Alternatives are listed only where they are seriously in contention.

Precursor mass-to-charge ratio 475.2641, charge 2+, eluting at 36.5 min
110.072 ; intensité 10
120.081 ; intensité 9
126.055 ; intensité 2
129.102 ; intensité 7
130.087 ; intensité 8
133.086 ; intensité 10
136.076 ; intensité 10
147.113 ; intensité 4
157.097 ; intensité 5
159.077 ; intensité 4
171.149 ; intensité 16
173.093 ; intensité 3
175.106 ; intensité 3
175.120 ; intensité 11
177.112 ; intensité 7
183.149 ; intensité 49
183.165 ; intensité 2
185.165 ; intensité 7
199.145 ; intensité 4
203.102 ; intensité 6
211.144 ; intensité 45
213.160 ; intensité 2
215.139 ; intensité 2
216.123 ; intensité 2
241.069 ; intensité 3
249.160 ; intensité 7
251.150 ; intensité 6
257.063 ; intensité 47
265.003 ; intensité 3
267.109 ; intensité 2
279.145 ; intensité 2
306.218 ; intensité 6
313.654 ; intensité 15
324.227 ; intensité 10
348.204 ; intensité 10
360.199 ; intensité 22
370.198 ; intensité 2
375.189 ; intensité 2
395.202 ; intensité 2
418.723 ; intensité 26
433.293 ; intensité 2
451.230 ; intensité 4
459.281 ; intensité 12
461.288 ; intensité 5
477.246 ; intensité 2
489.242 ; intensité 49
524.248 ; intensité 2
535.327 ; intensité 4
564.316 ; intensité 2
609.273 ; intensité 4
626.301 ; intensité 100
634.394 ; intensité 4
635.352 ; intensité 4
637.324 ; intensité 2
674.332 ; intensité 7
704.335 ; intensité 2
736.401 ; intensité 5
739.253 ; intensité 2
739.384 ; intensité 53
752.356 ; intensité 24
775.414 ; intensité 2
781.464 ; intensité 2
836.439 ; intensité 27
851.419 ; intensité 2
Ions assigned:
m/z 110.072: H immonium
m/z 175.120: y1
m/z 183.149: a2
m/z 211.144: b2
m/z 251.150: internal IH
m/z 267.109: internal HE
m/z 306.218: b3-H2O
m/z 313.654: y5++
m/z 324.227: b3
m/z 348.204: internal PIH
m/z 360.199: y3
m/z 370.198: y6++
m/z 418.723: y7++
m/z 433.293: a4
m/z 451.230: internal IHEA
m/z 461.288: b4
m/z 477.246: internal PIHE
m/z 489.242: y4
m/z 609.273: y5-NH3
m/z 626.301: y5
m/z 739.384: y6
m/z 775.414: b7
m/z 836.439: y7
Plausible peptides:
1) IPIHEANR	very high
Formula: C41H68N14O12 | Monoisotopic mass: 948.5141 Da | Bond coverage: 6 of 7 | Source protein: Dedicator of cytokinesis protein 7 (DOCK7, Q96N67) | Organism: Homo sapiens | Measured neutral mass: 948.514 Da | Residues the ladder does not order: A6-N7

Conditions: The origin of the sample is Homo sapiens. Ions fragmented via HCD.